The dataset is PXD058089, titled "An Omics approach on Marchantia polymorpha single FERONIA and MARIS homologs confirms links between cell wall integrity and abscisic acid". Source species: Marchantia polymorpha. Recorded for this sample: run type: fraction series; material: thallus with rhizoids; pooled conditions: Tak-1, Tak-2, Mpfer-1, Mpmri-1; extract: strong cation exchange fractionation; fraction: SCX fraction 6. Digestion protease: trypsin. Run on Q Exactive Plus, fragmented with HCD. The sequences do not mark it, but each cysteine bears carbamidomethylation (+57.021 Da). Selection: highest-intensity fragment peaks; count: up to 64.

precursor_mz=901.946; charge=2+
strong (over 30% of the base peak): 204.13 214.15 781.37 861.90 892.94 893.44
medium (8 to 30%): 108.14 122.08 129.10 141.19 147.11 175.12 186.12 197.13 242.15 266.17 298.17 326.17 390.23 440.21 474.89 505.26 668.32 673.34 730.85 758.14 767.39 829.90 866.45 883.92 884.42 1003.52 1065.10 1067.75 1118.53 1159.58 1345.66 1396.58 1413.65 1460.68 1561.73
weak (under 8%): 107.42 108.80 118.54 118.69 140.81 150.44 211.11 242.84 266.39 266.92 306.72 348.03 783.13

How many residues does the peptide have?
Residues: 17.

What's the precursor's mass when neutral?
The calculation (m/z − 1.00728) × 2 returns 1801.877 Da.

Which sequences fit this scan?
QITN[+0.9840]GEGVHVVYDSVGK 99%

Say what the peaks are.
y1-18	129.10
y1	147.11
y2-18	186.12
y2	204.13
a2	214.15
b2	242.15
b3-17	326.17
y4	390.23
b4-18	440.21
y5	505.26
y6	668.32
y13^2	673.34
y14^2	730.85
y7	767.39
y15^2	781.37
y8	866.45
p-18^2	892.94
p-17^2	893.44
y9	1003.52
b11-17	1118.53
y11	1159.58
y13	1345.66
b13	1413.65
y14	1460.68
y15	1561.73

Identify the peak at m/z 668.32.
The signal at m/z 668.32 corresponds to y6, namely the last 6 residues (YDSVGK), charge 1+.

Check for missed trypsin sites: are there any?
None were missed.

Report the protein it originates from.
Probable quinone oxidoreductase (AXG93_291s1070, A0A176VJ64), residues 267 to 283.

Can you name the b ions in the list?
b2 and b13.